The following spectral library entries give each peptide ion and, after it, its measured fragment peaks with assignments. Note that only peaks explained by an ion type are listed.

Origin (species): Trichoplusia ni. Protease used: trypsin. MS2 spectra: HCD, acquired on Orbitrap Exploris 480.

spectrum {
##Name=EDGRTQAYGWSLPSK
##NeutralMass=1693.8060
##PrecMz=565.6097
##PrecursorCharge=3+
Ion m/z, Abund, Ion
129.102, 10, y1-H2O
130.086, 5, y1-NH3
136.076, 98, Y immonium
147.113, 17, y1
159.091, 39, W immonium
185.092, 5, int. PS
201.124, 5, int. SL
216.113, 7, int. GW-CO
227.066, 6, b2-H2O
234.144, 14, y2
244.108, 7, int. GW
313.187, 10, y3-H2O
331.142, 8, int. GWS
331.197, 100, y3
440.189, 15, b4-H2O
444.282, 13, y4
531.314, 28, y5
669.295, 32, b6-H2O
687.305, 5, b6
717.393, 14, y6
730.349, 11, a7
740.332, 40, b7-H2O
758.345, 27, b7
774.415, 43, y7
903.391, 7, b8-H2O
937.476, 6, y8
938.475, 7, y8 isotope
960.418, 17, b9-H2O
978.428, 6, b9
1008.516, 6, y9
}
Posterior probability: 99%